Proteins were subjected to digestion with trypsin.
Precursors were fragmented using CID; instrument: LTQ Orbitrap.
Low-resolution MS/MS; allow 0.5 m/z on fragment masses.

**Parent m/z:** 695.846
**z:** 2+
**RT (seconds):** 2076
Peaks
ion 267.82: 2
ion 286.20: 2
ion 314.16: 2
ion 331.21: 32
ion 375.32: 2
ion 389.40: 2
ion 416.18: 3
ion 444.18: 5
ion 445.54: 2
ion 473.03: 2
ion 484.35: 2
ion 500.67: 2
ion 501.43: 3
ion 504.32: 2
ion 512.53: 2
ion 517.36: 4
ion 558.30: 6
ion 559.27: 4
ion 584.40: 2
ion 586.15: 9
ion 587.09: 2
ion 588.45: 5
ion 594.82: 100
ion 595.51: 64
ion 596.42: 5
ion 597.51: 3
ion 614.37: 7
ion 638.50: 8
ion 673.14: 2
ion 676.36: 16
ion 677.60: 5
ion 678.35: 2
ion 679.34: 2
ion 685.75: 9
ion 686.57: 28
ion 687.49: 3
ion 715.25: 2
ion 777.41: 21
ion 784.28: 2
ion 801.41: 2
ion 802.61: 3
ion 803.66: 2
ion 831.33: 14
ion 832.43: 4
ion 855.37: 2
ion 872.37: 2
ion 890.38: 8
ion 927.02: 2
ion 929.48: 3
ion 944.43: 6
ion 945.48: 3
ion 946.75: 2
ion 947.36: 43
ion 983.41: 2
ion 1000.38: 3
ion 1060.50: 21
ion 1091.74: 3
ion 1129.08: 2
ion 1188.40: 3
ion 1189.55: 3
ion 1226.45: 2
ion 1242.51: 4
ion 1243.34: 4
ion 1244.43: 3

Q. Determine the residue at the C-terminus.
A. Lysine, K.

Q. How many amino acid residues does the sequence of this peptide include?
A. Length: 13 residues.

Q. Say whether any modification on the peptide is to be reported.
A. Yes. What should be reported: carbamidomethylation on C1.

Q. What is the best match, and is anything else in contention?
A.
  C(+57.02)GLLGLTGDEVEK (very strong, 99%)

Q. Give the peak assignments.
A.
y4 504.32
y6 676.36
y7 777.41
y8 890.38
y9 947.36
y10 1060.50
b3 331.21
b4 444.18
b6 614.37
b7 715.25
y8-H2O 872.37
y9-H2O 929.48
a4 416.18
prec-H2O++ 686.57

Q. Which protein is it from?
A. Triosephosphate isomerase (tpiA, A0A136WDD2, Anaerotignum neopropionicum), residues 148 to 160.